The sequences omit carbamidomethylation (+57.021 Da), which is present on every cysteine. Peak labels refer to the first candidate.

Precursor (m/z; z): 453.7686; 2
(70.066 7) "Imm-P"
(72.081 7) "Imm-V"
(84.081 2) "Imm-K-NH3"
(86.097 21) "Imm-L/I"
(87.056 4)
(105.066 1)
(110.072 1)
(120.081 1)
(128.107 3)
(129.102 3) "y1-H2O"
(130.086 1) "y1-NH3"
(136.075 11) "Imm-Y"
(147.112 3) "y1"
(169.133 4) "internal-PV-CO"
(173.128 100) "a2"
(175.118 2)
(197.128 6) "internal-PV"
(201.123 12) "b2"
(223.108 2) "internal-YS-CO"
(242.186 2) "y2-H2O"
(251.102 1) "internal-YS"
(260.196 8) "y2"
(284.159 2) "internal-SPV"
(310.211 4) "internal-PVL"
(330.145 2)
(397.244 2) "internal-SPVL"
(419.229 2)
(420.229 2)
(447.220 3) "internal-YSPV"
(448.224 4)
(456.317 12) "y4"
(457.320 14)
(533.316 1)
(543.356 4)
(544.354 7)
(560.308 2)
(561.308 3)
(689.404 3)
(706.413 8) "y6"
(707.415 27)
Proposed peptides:
  SIYSPVLK, probability 0.98
Modified residues: none
Precursor error: +0.5 ppm
Cleavages seen: 4 of 7
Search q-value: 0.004
Protein match: DNA-directed RNA polymerase subunit alpha (rpoA, A0A9R0NRB7)
Taxon: Amycolatopsis mediterranei
Measured neutral mass: 905.523 Da
Order not fixed by the main ion series: S1-I2, Y3-S4, P5-V6

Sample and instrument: Sample origin: Amycolatopsis mediterranei S699. Proteome profiling compares wild type Amycolatopsis mediterranei S699 with the mutant DCO#34, which produces 24-desmethylrifamycin B, at 42 h and 96 h of growth to study how rifamycin and its analog are made. A strain that does not produce the analog serves as negative control. Sample conditions: material: cells. Protein cleavage by trypsin. These spectra were measured on Q Exactive.